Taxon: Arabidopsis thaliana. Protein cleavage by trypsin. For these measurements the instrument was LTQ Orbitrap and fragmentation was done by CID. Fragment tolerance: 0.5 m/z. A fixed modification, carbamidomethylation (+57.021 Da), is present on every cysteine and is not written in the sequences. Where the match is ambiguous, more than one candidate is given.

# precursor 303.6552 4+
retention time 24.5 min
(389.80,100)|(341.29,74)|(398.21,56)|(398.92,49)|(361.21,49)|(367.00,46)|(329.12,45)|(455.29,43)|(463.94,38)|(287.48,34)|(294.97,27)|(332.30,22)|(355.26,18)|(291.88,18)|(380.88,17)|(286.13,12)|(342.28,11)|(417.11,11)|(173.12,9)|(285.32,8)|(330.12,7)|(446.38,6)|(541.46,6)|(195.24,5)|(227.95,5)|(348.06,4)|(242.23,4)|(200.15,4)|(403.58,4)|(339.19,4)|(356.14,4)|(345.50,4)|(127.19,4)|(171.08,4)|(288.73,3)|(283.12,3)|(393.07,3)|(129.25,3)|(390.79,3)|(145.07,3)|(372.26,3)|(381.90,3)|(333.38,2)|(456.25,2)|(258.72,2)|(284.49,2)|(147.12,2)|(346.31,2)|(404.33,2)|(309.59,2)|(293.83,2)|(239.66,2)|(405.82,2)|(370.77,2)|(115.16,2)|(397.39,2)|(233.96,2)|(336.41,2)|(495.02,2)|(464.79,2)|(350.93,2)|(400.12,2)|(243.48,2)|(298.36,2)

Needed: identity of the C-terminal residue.
Lysine, symbol K.

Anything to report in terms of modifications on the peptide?
Negative.

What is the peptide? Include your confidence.
IGDMNFHLHK
Confidence: very high, 99%

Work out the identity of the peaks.
147.12 (y1), 171.08 (b2), 286.13 (b3), 341.29 (y5(2+)), 367.00 (y9(3+)), 398.21 (y6(2+)), 417.11 (b4), 463.94 (y7(2+))

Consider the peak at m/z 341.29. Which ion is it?
The peak at m/z 341.29 belongs to y5(2+), i.e. the last 5 residues (FHLHK), charge 2+.